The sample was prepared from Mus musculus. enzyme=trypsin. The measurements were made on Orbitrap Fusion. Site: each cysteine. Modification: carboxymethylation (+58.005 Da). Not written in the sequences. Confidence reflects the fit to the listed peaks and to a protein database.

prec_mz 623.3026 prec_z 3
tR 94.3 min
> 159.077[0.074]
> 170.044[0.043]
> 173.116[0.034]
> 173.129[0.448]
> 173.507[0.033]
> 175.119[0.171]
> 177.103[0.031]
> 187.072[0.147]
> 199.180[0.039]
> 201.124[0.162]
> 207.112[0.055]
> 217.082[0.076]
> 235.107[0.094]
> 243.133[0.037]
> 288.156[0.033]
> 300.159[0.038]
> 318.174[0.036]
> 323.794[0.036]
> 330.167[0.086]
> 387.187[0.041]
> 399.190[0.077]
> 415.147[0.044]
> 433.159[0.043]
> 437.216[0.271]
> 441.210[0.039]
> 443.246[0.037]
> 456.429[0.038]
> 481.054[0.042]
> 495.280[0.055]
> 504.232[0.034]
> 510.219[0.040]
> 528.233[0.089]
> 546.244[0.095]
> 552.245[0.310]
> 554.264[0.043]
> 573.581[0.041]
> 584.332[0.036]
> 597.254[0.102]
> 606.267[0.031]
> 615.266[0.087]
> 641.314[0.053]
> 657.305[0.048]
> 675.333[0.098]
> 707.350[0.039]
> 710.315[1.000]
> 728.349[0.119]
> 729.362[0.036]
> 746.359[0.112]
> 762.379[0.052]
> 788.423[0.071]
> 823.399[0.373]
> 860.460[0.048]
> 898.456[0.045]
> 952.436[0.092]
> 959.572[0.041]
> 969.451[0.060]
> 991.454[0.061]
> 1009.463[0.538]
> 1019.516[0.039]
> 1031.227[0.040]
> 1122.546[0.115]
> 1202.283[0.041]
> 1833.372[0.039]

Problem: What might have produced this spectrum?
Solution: SLSESELIGELSADFDR
Match confidence: 99%

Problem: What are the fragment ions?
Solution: 159.077 int(SA); 173.129 a2; 175.119 y1; 187.072 int(GE); 201.124 b2; 217.082 int(SE); 243.133 int(EL); 288.156 b3; 300.159 int(IGE); 330.167 int(LSE); 387.187 int(GELS); 399.190 b4-H2O; 433.159 int(SESE); 437.216 y3; 504.232 b5; 552.245 y4; 615.266 b6-H2O; 710.315 y6; 728.349 b7-H2O; 746.359 b7; 823.399 y7; 898.456 b9-H2O; 952.436 y8; 991.454 y9-H2O; 1009.463 y9; 1122.546 y10